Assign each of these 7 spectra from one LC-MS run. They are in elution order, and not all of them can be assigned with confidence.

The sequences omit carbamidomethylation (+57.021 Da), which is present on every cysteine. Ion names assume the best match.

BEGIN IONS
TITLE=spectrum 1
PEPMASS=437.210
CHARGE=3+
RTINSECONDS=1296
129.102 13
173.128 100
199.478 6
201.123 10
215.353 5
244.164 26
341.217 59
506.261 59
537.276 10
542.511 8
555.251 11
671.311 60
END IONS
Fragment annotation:
| m/z | ion |
|---|---|
| 129.102 | y1-H2O |
| 173.128 | a2 |
| 201.123 | b2 |
| 244.164 | y2 |
| 341.217 | y3 |
| 506.261 | y9-H3PO4++ |
| 555.251 | y9++ |
Leading candidate: TVNSTRET(+79.97)PPK
Probability correct: 55%
Alternative assignments: TVNS(+79.97)TRETPPK 25%; TVNST(+79.97)RETPPK 10%
Too few site-determining ions to place the modification firmly.
From protein: Heterochromatin protein 1-binding protein 3 (HP1BP3, Q5SSJ5)
Observed mass: 1308.608 Da

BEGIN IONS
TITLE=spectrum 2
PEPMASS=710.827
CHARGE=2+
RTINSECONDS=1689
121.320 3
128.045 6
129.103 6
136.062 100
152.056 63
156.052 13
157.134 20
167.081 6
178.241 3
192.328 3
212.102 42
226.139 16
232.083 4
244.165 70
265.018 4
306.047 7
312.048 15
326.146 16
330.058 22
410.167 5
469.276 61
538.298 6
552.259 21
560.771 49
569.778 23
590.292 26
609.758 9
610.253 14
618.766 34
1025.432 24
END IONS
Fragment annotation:
| m/z | ion |
|---|---|
| 129.103 | y1-H2O |
| 157.134 | a2 |
| 244.165 | y2 |
| 326.146 | int PNN |
| 469.276 | y4 |
| 538.298 | y5-H3PO4 |
| 569.778 | y11-H3PO4++ |
| 609.758 | y11-H2O++ |
| 610.253 | y11-NH3++ |
| 618.766 | y11++ |
| 1025.432 | y9 |
Leading candidate: ALPNNTSSS(+79.97)PQPK
Probability correct: 75%
Alternative assignments: ALPNNTS(+79.97)SSPQPK 10%
Too few site-determining ions to place the modification firmly.
Observed mass: 1419.639 Da

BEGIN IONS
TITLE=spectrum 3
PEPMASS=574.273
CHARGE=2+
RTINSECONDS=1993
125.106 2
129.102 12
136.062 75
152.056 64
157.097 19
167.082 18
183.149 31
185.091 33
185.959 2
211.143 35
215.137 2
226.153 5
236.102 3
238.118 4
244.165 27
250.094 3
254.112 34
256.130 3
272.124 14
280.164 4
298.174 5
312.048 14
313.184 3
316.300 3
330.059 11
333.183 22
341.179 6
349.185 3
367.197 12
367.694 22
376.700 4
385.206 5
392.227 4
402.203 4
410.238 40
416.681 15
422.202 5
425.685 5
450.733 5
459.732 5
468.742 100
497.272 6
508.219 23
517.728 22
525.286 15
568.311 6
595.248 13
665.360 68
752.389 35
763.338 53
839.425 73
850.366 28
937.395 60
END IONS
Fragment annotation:
| m/z | ion |
|---|---|
| 129.102 | y1-H2O |
| 157.097 | int PS-CO |
| 167.082 | int PS-H2O |
| 183.149 | a2 |
| 185.091 | int PS |
| 211.143 | b2 |
| 226.153 | y2-H2O |
| 244.165 | y2 |
| 254.112 | int PSS-H2O |
| 272.124 | int PSS |
| 280.164 | b3-H2O |
| 298.174 | b3 |
| 313.184 | y3-H3PO4 |
| 333.183 | y7-H3PO4++ |
| 367.197 | b4-H2O |
| 376.700 | y8-H3PO4++ |
| 385.206 | b4 |
| 410.238 | y4-H3PO4 |
| 416.681 | y8-H2O++ |
| 425.685 | y8++ |
| 468.742 | y10-H3PO4++ |
| 497.272 | y5-H3PO4 |
| 508.219 | y4 |
| 517.728 | y10++ |
| 525.286 | prec-H3PO4++ |
| 568.311 | y6-H3PO4 |
| 595.248 | y5 |
| 665.360 | y7-H3PO4 |
| 752.389 | y8-H3PO4 |
| 763.338 | y7 |
| 839.425 | y9-H3PO4 |
| 850.366 | y8 |
| 937.395 | y9 |
Leading candidate: LPSSPASPS(+79.97)PK
Probability correct: 99%
Theoretical neutral mass: 1146.5322 Da
Share of listed intensity explained: 78%
From protein: Band 4.1-like protein 1 (EPB41L1, Q9H4G0)
Observed mass: 1146.531 Da

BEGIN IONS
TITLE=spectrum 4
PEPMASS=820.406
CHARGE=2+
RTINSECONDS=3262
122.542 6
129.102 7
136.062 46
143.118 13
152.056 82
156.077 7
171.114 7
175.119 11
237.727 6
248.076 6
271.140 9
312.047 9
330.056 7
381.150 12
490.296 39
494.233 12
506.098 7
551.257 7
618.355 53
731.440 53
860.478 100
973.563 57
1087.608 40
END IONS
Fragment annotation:
| m/z | ion |
|---|---|
| 143.118 | a2 |
| 171.114 | b2 |
| 175.119 | y1 |
| 490.296 | y4 |
| 618.355 | y5 |
| 731.440 | y6 |
| 860.478 | y7 |
| 973.563 | y8 |
| 1087.608 | y9 |
Leading candidate: GLS(+79.97)SQNLEIQTTLR
Probability correct: 50%
Alternative assignments: GLSS(+79.97)QNLEIQTTLR 50%
Too few site-determining ions to place the modification firmly.
From protein: FIGNL1-interacting regulator of recombination and mitosis (FIRRM, Q9NSG2)
Observed mass: 1638.797 Da

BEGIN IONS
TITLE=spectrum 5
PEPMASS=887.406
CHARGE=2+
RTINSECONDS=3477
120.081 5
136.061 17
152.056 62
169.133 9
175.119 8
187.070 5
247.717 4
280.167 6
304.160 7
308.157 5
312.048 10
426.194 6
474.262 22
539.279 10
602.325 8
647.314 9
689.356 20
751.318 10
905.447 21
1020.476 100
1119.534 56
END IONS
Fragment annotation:
| m/z | ion |
|---|---|
| 120.081 | immonium F |
| 175.119 | y1 |
| 187.070 | int EG |
| 304.160 | y2 |
| 426.194 | b5-H2O |
| 474.262 | y4 |
| 539.279 | b6-H2O |
| 602.325 | y5 |
| 689.356 | y6 |
| 905.447 | y8-H3PO4 |
| 1020.476 | y9-H3PO4 |
| 1119.534 | y10-H3PO4 |
Leading candidate: VGTEGLVDS(+79.97)FSQGLER
Probability correct: 98%
Theoretical neutral mass: 1772.7982 Da
Share of listed intensity explained: 67%
From protein: Serine/threonine-protein phosphatase 6 regulatory subunit 2 (PPP6R2, O75170)
Observed mass: 1772.797 Da

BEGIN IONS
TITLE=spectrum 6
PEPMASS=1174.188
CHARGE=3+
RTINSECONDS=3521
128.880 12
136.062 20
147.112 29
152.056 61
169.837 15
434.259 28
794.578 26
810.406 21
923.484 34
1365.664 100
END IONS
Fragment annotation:
| m/z | ion |
|---|---|
| 147.112 | y1 |
| 434.259 | y4 |
| 810.406 | y7 |
| 923.484 | y8 |
| 1365.664 | y12 |
Leading candidate: SNSTGQINFS(+79.97)PGDNQAQSEIGEQQLDFNSTVK
Probability correct: 35%
Alternative assignments: SNSTGQINFSPGDNQAQS(+79.97)EIGEQQLDFNSTVK 5%; S(+79.97)NSTGQINFSPGDNQAQSEIGEQQLDFNSTVK 5%; SNS(+79.97)TGQINFSPGDNQAQSEIGEQQLDFNSTVK 5%
Too few site-determining ions to place the modification firmly.
Observed mass: 3519.542 Da

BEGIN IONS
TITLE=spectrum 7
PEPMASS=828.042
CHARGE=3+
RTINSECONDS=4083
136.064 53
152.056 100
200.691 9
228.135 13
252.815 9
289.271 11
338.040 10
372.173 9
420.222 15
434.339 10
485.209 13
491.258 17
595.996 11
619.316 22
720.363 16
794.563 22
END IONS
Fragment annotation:
| m/z | ion |
|---|---|
| 228.135 | b3 |
| 420.222 | y4 |
| 491.258 | y5 |
| 619.316 | y7 |
| 720.363 | y8 |
Leading candidate: AGVLEELGPWGDS(+79.97)LEETGAATGSR
Probability correct: 60%
Observed mass: 2481.104 Da

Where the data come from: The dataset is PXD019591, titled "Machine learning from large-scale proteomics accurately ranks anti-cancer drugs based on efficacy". The sample material stems from Homo sapiens. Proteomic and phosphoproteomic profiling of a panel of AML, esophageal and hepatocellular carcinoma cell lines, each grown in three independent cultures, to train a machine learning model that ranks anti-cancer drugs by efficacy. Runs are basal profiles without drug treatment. Recorded for this sample: material: cancer cell line. The protein sample was treated with trypsin for digestion. Spectrometer: Q Exactive Plus.